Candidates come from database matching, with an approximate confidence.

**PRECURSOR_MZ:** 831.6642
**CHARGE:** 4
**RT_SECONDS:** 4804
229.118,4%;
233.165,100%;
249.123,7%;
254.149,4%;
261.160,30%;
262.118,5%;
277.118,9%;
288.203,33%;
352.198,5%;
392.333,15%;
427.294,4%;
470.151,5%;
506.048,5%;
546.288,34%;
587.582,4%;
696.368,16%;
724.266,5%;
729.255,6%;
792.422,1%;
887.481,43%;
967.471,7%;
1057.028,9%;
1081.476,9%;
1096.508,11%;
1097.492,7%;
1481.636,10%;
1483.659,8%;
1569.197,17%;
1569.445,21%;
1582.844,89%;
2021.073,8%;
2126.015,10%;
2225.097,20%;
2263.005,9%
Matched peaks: {"288.203": "y2+ +LR", "546.288": "y4+ +EE", "887.481": "y7+ +IID", "1582.844": "y13+", "261.160": "b2+ +LF", "1096.508": "b19-NH3++", "233.165": "a2+", "229.118": "internal-DI", "249.123": "internal-FE-CO", "277.118": "internal-FE", "352.198": "internal-ITH", "696.368": "internal-PVRDLD"}
Best candidate: LFENEDITHIEGDIDPVRDLDIIDEELR, probability 0.60
Precursor neutral mass: 3322.628 Da

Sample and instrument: The sample is from Schistosoma mansoni. Sample conditions: material: esophageal fragment; time: adult, 45 days after mouse infection. Protein digestion was performed with trypsin.